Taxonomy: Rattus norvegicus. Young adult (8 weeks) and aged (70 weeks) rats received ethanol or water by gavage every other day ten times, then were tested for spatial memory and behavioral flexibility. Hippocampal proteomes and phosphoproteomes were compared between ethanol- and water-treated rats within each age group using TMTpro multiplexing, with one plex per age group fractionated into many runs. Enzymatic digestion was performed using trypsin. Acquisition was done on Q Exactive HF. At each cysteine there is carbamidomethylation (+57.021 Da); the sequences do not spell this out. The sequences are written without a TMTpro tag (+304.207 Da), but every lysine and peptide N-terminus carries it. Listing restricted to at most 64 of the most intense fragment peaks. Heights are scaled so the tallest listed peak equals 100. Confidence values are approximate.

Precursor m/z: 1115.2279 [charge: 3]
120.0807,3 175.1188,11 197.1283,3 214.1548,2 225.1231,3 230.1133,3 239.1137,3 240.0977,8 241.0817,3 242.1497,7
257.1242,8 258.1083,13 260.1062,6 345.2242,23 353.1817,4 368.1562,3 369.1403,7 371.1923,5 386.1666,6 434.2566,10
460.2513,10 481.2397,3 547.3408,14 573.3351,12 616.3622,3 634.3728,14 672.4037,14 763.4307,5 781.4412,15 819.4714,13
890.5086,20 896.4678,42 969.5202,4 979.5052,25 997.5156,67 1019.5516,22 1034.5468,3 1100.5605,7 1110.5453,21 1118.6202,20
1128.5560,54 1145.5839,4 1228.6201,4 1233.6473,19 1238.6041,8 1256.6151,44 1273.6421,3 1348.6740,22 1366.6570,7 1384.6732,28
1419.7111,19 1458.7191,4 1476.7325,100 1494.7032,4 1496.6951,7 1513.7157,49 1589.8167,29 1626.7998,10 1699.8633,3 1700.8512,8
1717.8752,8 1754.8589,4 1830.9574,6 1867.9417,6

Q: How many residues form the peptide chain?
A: The peptide is 27 residues long.

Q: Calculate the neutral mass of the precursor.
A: Take the m/z, subtract 1.00728, multiply what remains by 3, and you get 3342.662 Da.

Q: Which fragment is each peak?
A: 175.1188 [y1+], 345.2242 [y3+], 460.2513 [y4+], 573.3351 [y5+], 672.4037 [y6+], 819.4714 [y7+], 890.5086 [y8+], 1019.5516 [y9+], 1118.6202 [y10+], 1233.6473 [y11+], 1348.6740 [y12+], 1419.7111 [y13+], 1476.7325 [y14+], 1589.8167 [y15+], 1717.8752 [y16+], 1830.9574 [y17+], 434.2566 [b1+], 547.3408 [b2+], 634.3728 [b3+], 781.4412 [b4+], 896.4678 [b5+], 997.5156 [b6+], 1128.5560 [b7+], 1256.6151 [b8+], 1384.6732 [b9+], 1513.7157 [b10+], 1626.7998 [b11+], 1754.8589 [b12+], 1867.9417 [b13+], 1458.7191 [y14-H2O+], 1699.8633 [y16-H2O+], 1700.8512 [y16-NH3+], 616.3622 [b3-H2O+], 763.4307 [b4-H2O+], 979.5052 [b6-H2O+], 1110.5453 [b7-H2O+], 1238.6041 [b8-H2O+], 1366.6570 [b9-H2O+], 1496.6951 [b10-NH3+], 969.5202 [a6+], 1100.5605 [a7+], 1228.6201 [a8+], 214.1548 [internal-LQ-CO], 230.1133 [internal-QE-CO], 240.0977 [internal-QE-H2O], 242.1497 [internal-LQ], 257.1242 [internal-QQ], 258.1083 [internal-QE], 260.1062 [internal-MQ], 353.1817 [internal-QEL-H2O], 368.1562 [internal-QQE-H2O], 371.1923 [internal-QEL], 386.1666 [internal-QQE], 120.0807 [imm(F)]

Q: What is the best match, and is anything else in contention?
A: EISFDTMQQELQIGADDVEAFVIDAVR, 99%